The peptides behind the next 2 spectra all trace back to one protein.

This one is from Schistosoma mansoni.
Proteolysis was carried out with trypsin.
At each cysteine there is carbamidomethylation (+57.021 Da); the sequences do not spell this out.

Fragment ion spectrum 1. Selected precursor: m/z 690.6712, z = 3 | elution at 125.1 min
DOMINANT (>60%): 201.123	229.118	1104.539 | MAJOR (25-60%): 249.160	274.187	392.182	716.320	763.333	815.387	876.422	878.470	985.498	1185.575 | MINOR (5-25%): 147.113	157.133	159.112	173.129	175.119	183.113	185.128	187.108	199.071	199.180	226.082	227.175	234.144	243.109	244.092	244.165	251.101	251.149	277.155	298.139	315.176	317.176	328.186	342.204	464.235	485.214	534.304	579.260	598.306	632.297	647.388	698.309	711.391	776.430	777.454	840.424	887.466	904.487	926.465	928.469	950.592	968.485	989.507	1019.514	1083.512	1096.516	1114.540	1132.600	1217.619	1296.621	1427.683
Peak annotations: 147.113 y1 +K, 234.144 y2 +S, 464.235 y4 +TE, 579.260 y5 +D, 716.320 y6 +H, 815.387 y7 +V, 928.469 y8 +I, 985.498 y9 +G, 1114.540 y10 +E, 1185.575 y11 +A, 1427.683 y13 +NQ, 229.118 b2 +DL, 328.186 b3 +V, 698.309 y6-18, 1096.516 y10-18, 201.123 a2, 342.204 internal-LVE
Leading candidate: DLVESVNQAEGIVHDTESK
How sure: near certain
Another precursor seems to contribute: YLDLLMNEDVR (2+, m/z 690.84): 175.119 y1, 274.187 y2, 277.155 b2, 392.182 b3, 632.297 y5, 763.333 y6, 876.422 y7, 989.507 y8, 1104.539 y9, 1217.619 y10

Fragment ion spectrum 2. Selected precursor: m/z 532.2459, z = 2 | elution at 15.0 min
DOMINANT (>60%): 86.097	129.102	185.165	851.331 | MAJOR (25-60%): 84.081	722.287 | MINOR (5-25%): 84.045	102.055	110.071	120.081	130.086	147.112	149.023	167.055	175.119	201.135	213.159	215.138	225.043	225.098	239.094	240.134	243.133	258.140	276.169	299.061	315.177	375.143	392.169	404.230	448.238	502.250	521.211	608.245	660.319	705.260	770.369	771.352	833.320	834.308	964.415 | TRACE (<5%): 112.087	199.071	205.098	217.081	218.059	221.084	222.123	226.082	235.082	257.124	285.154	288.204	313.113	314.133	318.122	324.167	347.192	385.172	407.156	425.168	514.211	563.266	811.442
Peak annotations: 175.119 y1 +R, 392.169 y3 +GC, 521.211 y4 +E, 608.245 y5 +S, 722.287 y6 +N, 851.331 y7 +E, 964.415 y8 +L, 213.159 b2 +VL, 318.122 y2-17, 375.143 y3-17, 705.260 y6-17, 833.320 y7-18, 834.308 y7-17, 185.165 a2, 199.071 internal-SE-18, 215.138 internal-LE-28, 217.081 internal-SE, 218.059 internal-GC, 243.133 internal-LE, 84.045 E-18 immonium, 86.097 L/I immonium, 102.055 E immonium, 112.087 R-17 immonium
Leading candidate: VLENSEGCR
How sure: near certain
Another precursor seems to contribute: FKQPDTAEK (2+, m/z 532.27): 147.112 y1, 276.169 b2, 347.192 y3, 404.230 b3, 448.238 y4, 563.266 y5, 660.319 y6

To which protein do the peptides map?
Putative heat shock protein 70 (Hsp70) (A0A3Q0KK62).

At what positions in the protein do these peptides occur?
VLENSEGCR (54-62), DLVESVNQAEGIVHDTESK (554-572).

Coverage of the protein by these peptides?
28 of 653 residues covered (4%).